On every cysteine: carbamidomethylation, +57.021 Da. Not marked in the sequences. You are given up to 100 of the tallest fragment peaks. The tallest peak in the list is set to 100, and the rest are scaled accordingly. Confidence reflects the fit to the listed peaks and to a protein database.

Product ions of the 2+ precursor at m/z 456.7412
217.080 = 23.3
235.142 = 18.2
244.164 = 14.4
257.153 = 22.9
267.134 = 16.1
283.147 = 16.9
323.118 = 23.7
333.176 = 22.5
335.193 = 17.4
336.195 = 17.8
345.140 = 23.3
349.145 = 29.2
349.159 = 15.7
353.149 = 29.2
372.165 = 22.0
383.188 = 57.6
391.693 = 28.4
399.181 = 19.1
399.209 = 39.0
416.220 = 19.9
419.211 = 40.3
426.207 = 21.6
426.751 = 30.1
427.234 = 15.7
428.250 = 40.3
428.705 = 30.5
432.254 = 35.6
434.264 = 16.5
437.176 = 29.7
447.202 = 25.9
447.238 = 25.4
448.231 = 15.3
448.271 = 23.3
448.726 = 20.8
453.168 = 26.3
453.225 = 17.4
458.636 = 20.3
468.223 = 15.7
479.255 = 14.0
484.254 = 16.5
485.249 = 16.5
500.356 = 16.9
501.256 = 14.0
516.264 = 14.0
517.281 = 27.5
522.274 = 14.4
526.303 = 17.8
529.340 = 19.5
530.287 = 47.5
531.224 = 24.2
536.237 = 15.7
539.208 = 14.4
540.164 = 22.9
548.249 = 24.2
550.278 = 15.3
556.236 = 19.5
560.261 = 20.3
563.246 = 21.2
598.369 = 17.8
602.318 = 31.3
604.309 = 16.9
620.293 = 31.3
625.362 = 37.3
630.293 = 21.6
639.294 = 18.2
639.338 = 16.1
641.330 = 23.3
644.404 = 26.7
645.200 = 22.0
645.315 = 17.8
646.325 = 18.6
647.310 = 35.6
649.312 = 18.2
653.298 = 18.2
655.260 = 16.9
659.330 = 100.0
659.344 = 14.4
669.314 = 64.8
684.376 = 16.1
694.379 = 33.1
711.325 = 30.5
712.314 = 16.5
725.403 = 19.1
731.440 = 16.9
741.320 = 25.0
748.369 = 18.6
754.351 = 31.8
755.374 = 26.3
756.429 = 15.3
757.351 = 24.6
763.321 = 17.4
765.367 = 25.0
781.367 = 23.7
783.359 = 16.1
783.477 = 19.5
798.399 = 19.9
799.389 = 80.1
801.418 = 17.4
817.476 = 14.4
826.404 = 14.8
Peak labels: none made
Peptide: not identified
Precursor neutral mass: 911.468 Da

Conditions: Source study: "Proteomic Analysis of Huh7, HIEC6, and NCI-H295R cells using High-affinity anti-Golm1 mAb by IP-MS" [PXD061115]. This one is from Homo sapiens. Recorded for this sample: strain: HIEC-6; treatment: anti-Golm1 (GP73) antibody pull-down; extract: immunoprecipitation. The proteins underwent trypsin digestion. The instrument used was Bruker Daltonics timsTOF series.